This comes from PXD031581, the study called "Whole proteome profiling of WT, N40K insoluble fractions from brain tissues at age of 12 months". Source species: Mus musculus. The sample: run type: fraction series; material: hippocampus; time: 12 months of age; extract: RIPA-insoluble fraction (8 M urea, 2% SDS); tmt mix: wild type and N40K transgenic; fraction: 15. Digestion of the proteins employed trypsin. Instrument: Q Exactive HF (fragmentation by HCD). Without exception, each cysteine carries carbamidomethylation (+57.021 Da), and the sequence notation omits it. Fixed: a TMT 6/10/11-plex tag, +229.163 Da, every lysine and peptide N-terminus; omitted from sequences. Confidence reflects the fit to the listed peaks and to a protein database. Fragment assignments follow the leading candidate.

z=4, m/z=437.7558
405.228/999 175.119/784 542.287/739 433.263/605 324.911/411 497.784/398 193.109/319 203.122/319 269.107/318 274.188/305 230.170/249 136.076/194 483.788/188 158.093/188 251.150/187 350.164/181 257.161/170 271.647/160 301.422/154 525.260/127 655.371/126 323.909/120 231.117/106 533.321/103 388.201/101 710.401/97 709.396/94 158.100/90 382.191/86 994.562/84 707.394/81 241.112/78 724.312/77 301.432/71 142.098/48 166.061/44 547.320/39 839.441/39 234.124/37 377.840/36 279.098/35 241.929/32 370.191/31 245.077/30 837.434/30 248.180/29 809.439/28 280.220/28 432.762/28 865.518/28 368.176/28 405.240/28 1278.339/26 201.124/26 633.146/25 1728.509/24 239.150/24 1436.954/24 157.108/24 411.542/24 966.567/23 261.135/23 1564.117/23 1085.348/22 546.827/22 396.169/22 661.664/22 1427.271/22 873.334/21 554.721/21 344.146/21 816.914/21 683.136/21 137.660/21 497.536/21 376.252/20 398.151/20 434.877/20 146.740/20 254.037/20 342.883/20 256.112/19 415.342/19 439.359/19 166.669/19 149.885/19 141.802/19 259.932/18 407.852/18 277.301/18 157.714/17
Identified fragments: y1 at 175.119 | y2 at 274.188 | y3 at 405.228 | y4 at 542.287 | y4++ at 271.647 | y5 at 655.371 | b3 at 865.518 | b3++ at 433.263 | b4 at 994.562 | b4++ at 497.784 | b5++ at 547.320 | y1-H2O at 157.108 | y1-NH3 at 158.093 | y2-NH3 at 257.161 | y3-NH3 at 388.201 | y4-NH3 at 525.260 | a4 at 966.567 | internal MV-CO at 203.122 | internal MV at 231.117 | internal HM-CO at 241.112 | internal DE at 245.077 | internal LH at 251.150 | internal HM at 269.107 | internal YD at 279.098 | internal DEV at 344.146 | internal HMV at 368.176 | internal LHM at 382.191 | immonium Y at 136.076 | whole tag at 230.170
Sequence: KYDEVLHMVR - high, 99%
Formula: C73[13C]8H132N18[15N]2O20S | Theoretical neutral mass: 1746.9857 Da | Precursor error: +4.8 ppm | Intensity explained: 67% | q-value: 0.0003 | Protein match: Coatomer subunit alpha (Copa, Q8CIE6) | Taxon: Mus musculus | Measured neutral mass: 1746.994 Da